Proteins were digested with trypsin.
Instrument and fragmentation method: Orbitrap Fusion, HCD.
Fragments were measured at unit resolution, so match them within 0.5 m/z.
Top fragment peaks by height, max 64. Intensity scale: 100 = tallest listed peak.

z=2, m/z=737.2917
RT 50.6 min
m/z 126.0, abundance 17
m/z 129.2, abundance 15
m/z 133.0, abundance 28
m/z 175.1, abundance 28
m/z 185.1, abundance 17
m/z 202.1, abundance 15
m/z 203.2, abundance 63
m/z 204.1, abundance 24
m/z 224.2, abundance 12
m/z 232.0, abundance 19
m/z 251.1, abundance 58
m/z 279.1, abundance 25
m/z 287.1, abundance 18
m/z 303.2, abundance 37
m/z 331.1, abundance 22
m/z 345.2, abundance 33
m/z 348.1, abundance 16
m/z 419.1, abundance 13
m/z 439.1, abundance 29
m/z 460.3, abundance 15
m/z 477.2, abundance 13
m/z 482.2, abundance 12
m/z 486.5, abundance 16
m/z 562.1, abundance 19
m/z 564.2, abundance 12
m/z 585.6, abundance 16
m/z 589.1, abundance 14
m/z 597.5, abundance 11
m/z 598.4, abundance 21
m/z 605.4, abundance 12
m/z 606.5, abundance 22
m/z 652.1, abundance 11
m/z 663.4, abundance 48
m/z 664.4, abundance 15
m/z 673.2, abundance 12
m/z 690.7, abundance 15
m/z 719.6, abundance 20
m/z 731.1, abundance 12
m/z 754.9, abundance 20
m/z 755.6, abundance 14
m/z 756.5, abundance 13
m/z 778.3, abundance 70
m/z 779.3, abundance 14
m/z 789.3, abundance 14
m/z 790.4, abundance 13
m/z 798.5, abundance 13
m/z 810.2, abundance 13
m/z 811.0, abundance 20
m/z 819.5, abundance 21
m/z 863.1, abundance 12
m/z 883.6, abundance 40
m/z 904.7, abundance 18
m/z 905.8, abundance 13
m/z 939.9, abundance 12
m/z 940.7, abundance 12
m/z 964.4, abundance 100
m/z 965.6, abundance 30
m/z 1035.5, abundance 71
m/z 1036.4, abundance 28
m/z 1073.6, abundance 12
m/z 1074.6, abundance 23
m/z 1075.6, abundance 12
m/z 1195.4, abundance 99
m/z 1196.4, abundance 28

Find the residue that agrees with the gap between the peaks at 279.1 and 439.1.
The residue mass of cysteine (C) with carbamidomethylation is 160.0, which matches the gap of 160.0.

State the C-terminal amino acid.
Arginine (R).

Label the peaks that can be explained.
y7 964.4; y9 1195.4; y8 1035.5; y6 778.3; a2 251.1; y5 663.4; y7+i 965.6; b3 439.1; y9+i 1196.4; y1 175.1; y8+i 1036.4; b2 279.1; y9^2 598.4; y4 562.1; y2-NH3 287.1; y5+i 664.4; y6+i 779.3; a4 482.2

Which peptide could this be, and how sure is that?
1) FMC[Carbamidomethyl]AWDTEEER: 99%

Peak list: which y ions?
y1, y4, y5, y6, y7, y8 and y9.

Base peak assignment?
Ion: y7. m/z: 964.4. Corresponds to the last 7 residues (WDTEEER), charge 1+.